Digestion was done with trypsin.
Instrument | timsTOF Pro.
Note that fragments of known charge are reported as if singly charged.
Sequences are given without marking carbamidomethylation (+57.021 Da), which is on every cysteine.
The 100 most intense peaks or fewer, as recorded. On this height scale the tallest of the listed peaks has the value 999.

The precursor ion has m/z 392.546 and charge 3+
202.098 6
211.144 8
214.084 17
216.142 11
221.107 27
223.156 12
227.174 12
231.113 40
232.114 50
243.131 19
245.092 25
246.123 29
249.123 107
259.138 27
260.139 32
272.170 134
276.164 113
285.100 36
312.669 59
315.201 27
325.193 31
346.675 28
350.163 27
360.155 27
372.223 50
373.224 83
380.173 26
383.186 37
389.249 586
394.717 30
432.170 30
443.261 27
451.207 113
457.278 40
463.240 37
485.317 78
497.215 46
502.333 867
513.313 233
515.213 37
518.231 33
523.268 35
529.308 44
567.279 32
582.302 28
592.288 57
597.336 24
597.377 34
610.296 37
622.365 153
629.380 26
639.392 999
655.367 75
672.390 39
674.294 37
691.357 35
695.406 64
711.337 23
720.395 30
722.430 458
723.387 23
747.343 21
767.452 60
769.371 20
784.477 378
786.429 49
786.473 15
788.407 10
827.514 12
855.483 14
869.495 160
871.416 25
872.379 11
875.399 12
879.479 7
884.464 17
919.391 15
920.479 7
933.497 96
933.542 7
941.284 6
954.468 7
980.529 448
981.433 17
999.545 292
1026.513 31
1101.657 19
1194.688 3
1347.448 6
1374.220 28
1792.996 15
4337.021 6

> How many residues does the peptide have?
9 amino acid residues.

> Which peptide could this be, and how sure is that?
LEFM(ox)HILTR
Estimated confidence: 0.99

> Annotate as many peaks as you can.
| m/z | ion |
|---|---|
| 227.17 | IL internal |
| 243.13 | b2 |
| 259.14 | y2-NH3 |
| 276.16 | y2 |
| 285.10 | M(ox)H internal |
| 372.22 | y3-NH3 |
| 389.25 | y3 |
| 432.17 | FM(ox)H internal |
| 502.33 | y4 |
| 610.30 | b5-CH4SO |
| 622.37 | y5-NH3 |
| 639.39 | y5 |
| 674.29 | b5 |
| 722.43 | y6-CH4SO |
| 769.37 | b6-H2O |
| 786.43 | y6 |
| 869.50 | y7-CH4SO |
| 933.50 | y7 |

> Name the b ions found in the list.
b2 and b5.

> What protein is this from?
Caspase-3 (Casp3, P70677), residues 230 to 238.

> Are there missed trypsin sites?
Zero.

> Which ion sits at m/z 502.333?
That's y4 at m/z 502.333, in other words the last 4 residues (ILTR), charge 1+.